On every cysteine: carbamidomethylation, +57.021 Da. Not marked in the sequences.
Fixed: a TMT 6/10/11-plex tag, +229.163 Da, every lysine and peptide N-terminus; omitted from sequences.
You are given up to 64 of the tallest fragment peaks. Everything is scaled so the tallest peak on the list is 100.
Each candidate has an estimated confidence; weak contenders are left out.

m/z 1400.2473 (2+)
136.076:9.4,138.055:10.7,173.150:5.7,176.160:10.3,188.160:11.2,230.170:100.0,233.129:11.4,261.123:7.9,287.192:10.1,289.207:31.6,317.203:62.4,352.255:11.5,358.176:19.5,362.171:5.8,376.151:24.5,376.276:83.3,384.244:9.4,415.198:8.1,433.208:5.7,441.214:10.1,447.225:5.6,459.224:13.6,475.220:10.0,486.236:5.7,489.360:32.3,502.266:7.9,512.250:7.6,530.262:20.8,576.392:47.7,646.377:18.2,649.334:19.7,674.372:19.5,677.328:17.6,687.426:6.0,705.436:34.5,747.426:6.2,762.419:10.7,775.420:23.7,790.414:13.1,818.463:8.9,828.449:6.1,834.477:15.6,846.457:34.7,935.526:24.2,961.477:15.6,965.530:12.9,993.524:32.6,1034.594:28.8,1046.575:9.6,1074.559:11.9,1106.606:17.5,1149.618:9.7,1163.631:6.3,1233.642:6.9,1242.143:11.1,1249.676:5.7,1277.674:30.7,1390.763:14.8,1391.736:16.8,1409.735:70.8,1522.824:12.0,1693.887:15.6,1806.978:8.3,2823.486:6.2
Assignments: 136.076 imm(Y) | 230.170 intact tag | 233.129 internal PY-CO | 261.123 internal PY | 289.207 a1 | 317.203 b1 | 358.176 internal PPY | 362.171 internal PYT | 376.151 internal PYD | 376.276 y1 | 433.208 internal PYTA | 459.224 internal PPYT | 475.220 internal PYDV | 489.360 y2 | 530.262 internal PPYTA | 576.392 y3 | 646.377 a4 | 674.372 b4 | 677.328 internal PPYTAF | 687.426 y4-H2O | 705.436 y4 | 747.426 a5 | 775.420 b5 | 818.463 a6 | 828.449 b6-H2O | 834.477 y5 | 846.457 b6 | 935.526 y6 | 965.530 a7 | 993.524 b7 | 1034.594 y7 | 1106.606 b8 | 1149.618 y8 | 1163.631 b9 | 1233.642 y20-NH3^2+ | 1242.143 y20^2+ | 1249.676 a10 | 1277.674 b10 | 1390.763 b11 | 1391.736 precursor-NH3^2+ | 1409.735 y10 | 1522.824 y11 | 1693.887 y13 | 1806.978 y14
Likeliest peptide: SPPYTAFLGNLPYDVTEESIK - 0.99
Mods: only the fixed ones; Calculated mass: 2798.4784 Da; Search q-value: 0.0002; From protein: Eukaryotic translation initiation factor 4B (EIF4B, P23588); Protein's organism: Homo sapiens; Observed mass: 2798.480 Da; Order not fixed by the main ion series: P2-Y4, P12-Y13

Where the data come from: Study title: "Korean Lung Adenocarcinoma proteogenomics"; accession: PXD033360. The sample is from Homo sapiens. Sample conditions: material: lung tissue; clinical group: never-smoker lung adenocarcinoma without EGFR or ALK alteration; extract: tryptic peptides, high-pH reversed-phase fraction, global proteome; fraction: 1. The digest was prepared with trypsin. Tandem mass spectra were obtained on Q Exactive by means of HCD fragmentation.